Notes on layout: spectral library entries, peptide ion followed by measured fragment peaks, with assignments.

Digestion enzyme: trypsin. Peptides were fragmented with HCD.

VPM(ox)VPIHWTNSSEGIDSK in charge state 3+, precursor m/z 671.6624
• 129.101|259 <y1-18>
• 136.075|151
• 147.110|114 <y1>
• 159.091|138 <Imm-W>
• 169.132|131 <a2>
• 178.259|147
• 181.098|117
• 197.128|141 <b2>
• 201.122|283
• 229.117|316
• 234.144|453 <y2>
• 244.092|781
• 244.151|133
• 269.186|726
• 297.181|383
• 341.108|111
• 343.159|406
• 346.181|263
• 349.178|134 <y3>
• 359.119|743
• 397.208|291
• 411.222|265
• 427.183|248
• 439.224|127
• 472.204|210
• 483.169|129
• 501.264|115 <y5-18>
• 519.276|158 <y5>
• 540.264|174
• 551.315|185
• 570.206|178
• 587.229|218
• 617.302|275
• 617.648|228
• 632.641|160
• 633.633|116
• 637.292|132
• 638.640|613 <y17(3+)>
• 638.979|999 <y17(3+)+i>
• 644.365|260
• 654.345|233
• 655.315|299
• 663.372|567
• 663.858|278
• 680.812|172 <y12(2+)>
• 681.306|176
• 691.352|131
• 785.884|418 <y14(2+)>
• 822.378|132 <y8>
• 835.424|195 <y15(2+)>
• 835.898|147
• 860.439|286
• 877.454|154
• 909.432|187
• 936.435|204 <y9>
• 957.478|130
• 957.961|216
• 958.425|121
• 973.539|289
• 974.520|110
• 1037.472|347 <y10>
• 1038.499|189
• 1223.530|242 <y11>
• 1224.567|231
Certainty: very strong, 99%

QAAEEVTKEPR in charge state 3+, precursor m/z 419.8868
• 101.071|55 <a1>
• 102.055|90 <Imm-E>
• 129.102|619
• 130.086|100
• 136.075|51
• 143.082|58 <internal AA>
• 147.112|134
• 149.023|223
• 154.097|69
• 155.081|370
• 172.107|48 <a2>
• 173.091|163 <internal AE-28>
• 175.119|215 <y1>
• 178.253|67
• 182.092|134 <b2-18>
• 183.076|116 <b2-17>
• 201.087|256 <internal AE>
• 201.123|104 <internal VT>
• 212.139|48 <internal TK-18>
• 226.119|84
• 230.150|143 <internal TK>
• 241.083|49 <internal EE-18>
• 244.166|68
• 246.008|107
• 255.144|80 <y2-17>
• 256.644|54 <y4-17(2+)>
• 258.147|52 <internal KE>
• 259.093|91 <internal EE>
• 265.158|76 <y4(2+)>
• 272.171|999 <y2>
• 315.683|187 <y5(2+)>
• 320.214|123
• 330.129|130 <internal AEE>
• 333.667|58
• 359.193|55 <internal TKE>
• 365.215|99 <y6(2+)>
• 375.227|59
• 382.172|160 <b4-18>
• 400.985|76
• 401.214|308 <y3>
• 413.883|364 <parent-18(3+)>
• 429.738|131 <y7(2+)>
• 476.248|68
• 485.253|266 <y8-18(2+)>
• 494.257|169 <y8(2+)>
• 511.215|461 <b5-18>
• 511.764|80
• 529.309|391 <y4>
• 529.778|275 <y9(2+)>
• 530.301|115
• 565.288|90
• 569.284|93
• 574.325|48
• 602.332|90
• 610.282|117 <b6-18>
• 613.341|49
• 614.362|77
• 630.357|700 <y5>
• 639.419|69
• 666.327|72
• 671.367|103
• 729.425|144 <y6>
• 858.460|92 <y7>
• 952.460|52
Certainty: very strong, 99%

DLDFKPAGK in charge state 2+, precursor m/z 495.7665
• 84.043|57
• 84.080|84 <Imm-K-17>
• 86.095|262 <Imm-L/I>
• 88.038|73 <a1>
• 91.553|43
• 104.016|57
• 110.070|92
• 128.106|102
• 129.101|208 <y1-18>
• 130.084|130 <y1-17>
• 136.074|749
• 147.057|199
• 147.112|301 <y1>
• 175.117|77
• 178.247|70
• 183.115|63
• 197.128|241
• 199.071|81
• 200.138|159
• 201.123|608 <a2>
• 207.112|999
• 211.144|62
• 215.098|55
• 215.139|273
• 219.648|48
• 228.133|53
• 229.117|136 <b2>
• 235.106|163
• 244.165|449
• 251.102|68
• 255.109|91
• 266.160|47
• 304.095|59
• 312.131|62
• 344.145|118 <b3>
• 357.250|588
• 372.225|348 <y4>
• 373.115|63
• 374.193|66
• 381.709|118 <y7(2+)>
• 383.205|359
• 399.164|71
• 411.199|561
• 438.251|54 <y8(2+)>
• 444.282|81
• 468.280|68
• 478.244|90
• 485.327|60
• 500.325|92 <y5>
• 573.320|136
• 577.278|56
• 584.381|201
• 627.339|86
• 647.383|151 <y6>
• 699.385|105
• 744.369|93
• 747.369|251
• 756.426|966
• 762.417|358 <y7>
• 834.483|88
• 885.508|53
Certainty: very strong, 99%

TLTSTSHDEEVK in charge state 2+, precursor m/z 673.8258
• 92.766|48
• 129.102|141 <y1-18>
• 129.463|70
• 131.195|69
• 147.112|158 <y1>
• 159.773|78
• 175.118|110
• 178.260|195
• 187.143|999 <a2>
• 215.138|515 <b2>
• 246.181|226 <y2>
• 262.149|214
• 304.186|131
• 316.186|108 <b3>
• 389.007|105
• 462.229|106
• 500.310|134
• 516.240|112
• 558.254|141
• 566.758|430 <y10(2+)>
• 656.358|103
• 664.819|243 <parent-18(2+)>
• 756.345|155 <y6>
• 843.379|300 <b8>
• 887.340|153
• 944.428|217 <y8>
• 1031.470|373 <y9>
• 1101.469|240 <b10>
• 1132.508|770 <y10>
Certainty: very strong, 99%